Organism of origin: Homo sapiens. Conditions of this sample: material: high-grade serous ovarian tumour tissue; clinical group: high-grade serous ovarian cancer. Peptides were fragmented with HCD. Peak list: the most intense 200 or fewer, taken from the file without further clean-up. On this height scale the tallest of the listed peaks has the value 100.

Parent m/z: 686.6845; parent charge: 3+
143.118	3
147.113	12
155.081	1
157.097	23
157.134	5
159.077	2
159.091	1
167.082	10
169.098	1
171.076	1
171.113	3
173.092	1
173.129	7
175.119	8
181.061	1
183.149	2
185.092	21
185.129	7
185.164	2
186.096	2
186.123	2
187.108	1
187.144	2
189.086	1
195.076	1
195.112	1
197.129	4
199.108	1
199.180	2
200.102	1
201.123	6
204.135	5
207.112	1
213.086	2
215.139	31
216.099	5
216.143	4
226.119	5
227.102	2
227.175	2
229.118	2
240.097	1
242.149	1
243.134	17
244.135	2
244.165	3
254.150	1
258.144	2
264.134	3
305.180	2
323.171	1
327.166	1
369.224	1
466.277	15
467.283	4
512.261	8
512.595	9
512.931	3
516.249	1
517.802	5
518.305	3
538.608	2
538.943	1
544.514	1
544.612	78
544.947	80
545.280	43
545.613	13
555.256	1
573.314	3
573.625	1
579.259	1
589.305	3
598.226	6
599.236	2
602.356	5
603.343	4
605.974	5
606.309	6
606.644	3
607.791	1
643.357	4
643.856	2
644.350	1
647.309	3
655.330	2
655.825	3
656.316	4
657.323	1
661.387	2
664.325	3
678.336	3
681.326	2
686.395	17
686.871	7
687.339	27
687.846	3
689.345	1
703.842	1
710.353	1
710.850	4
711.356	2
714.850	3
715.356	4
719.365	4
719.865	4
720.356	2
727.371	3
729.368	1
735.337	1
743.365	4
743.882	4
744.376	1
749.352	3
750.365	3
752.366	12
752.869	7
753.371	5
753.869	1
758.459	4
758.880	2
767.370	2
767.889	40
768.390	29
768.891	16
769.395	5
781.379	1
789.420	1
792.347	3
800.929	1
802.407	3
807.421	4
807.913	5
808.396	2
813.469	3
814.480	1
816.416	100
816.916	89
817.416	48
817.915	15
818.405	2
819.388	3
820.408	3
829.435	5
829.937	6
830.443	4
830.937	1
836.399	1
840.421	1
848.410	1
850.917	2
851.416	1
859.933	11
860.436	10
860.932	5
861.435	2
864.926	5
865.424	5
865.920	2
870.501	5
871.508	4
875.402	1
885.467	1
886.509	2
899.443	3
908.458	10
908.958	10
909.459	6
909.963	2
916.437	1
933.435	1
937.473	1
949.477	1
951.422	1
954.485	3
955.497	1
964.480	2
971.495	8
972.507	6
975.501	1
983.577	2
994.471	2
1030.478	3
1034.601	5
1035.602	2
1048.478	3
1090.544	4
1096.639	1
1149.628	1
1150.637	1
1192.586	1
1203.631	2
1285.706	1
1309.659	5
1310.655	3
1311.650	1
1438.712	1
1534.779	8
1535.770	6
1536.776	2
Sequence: LEPSPPQC(cam)DYIRPSLTGK
Confidence: 0.99
Modified residues: carbamidomethylation on C8
Mass error: +3.2 ppm
Backbone bonds with an ion: 13 of 17
Protein match: SH2/SH3 adapter protein NCK1 (NCK1, P16333)
Residues: 259-276
Species: Homo sapiens
Precursor neutral mass: 2057.032 Da
Order not fixed by the main ion series: L1-E2, Y10-I11, P13-L15
Assigned peaks: 147.11: y(1) | 204.14: y(2) | 305.18: y(3) | 602.36: y(6) | 758.46: y(7) | 1034.60: y(9) | 517.80: y(9)^2 | 1149.63: y(10) | 1309.66: y(11) | 655.33: y(11)^2 | 719.37: y(12)^2 | 1534.78: y(13) | 767.89: y(13)^2 | 816.42: y(14)^2 | 859.93: y(15)^2 | 573.63: y(15)^3 | 908.46: y(16)^2 | 605.97: y(16)^3 | 243.13: b(2) | 186.12: y(2)-H2O | 187.11: y(2)-NH3 | 201.12: y(4)-NH3^2 | 710.35: y(12)-H2O^2 | 710.85: y(12)-NH3^2 | 758.88: y(13)-H2O^2 | 807.42: y(14)-H2O^2 | 807.91: y(14)-NH3^2 | 850.92: y(15)-H2O^2 | 899.44: y(16)-H2O^2 | 215.14: a(2) | 157.10: internal PS-CO | 159.08: internal TG | 167.08: internal PS-H2O | 185.09: internal PS | 195.11: internal PP | 199.11: internal EP-CO | 226.12: internal PQ | 227.10: internal EP | 323.17: internal PPQ | 598.23: internal PPQC(cam)D | 186.10: internal PS M+1 | 216.14: a(2) M+1 | 244.14: b(2) M+1 | 518.31: y(9)^2 M+1 | 606.31: y(16)^3 M+1 | 606.64: y(16)^3 M+2 | 655.83: y(11)^2 M+1 | 711.36: y(12)-NH3^2 M+1 | 719.87: y(12)^2 M+1 | 768.39: y(13)^2 M+1 | 768.89: y(13)^2 M+2 | 769.40: y(13)^2 M+3 | 816.92: y(14)^2 M+1 | 817.42: y(14)^2 M+2 | 817.92: y(14)^2 M+3 | 851.42: y(15)-H2O^2 M+1 | 860.44: y(15)^2 M+1 | 860.93: y(15)^2 M+2 | 861.44: y(15)^2 M+3 | 908.96: y(16)^2 M+1 | 909.46: y(16)^2 M+2 | 909.96: y(16)^2 M+3 | 1035.60: y(9) M+1 | 1150.64: y(10) M+1 | 1310.66: y(11) M+1 | 1311.65: y(11) M+2 | 1535.77: y(13) M+1 | 1536.78: y(13) M+2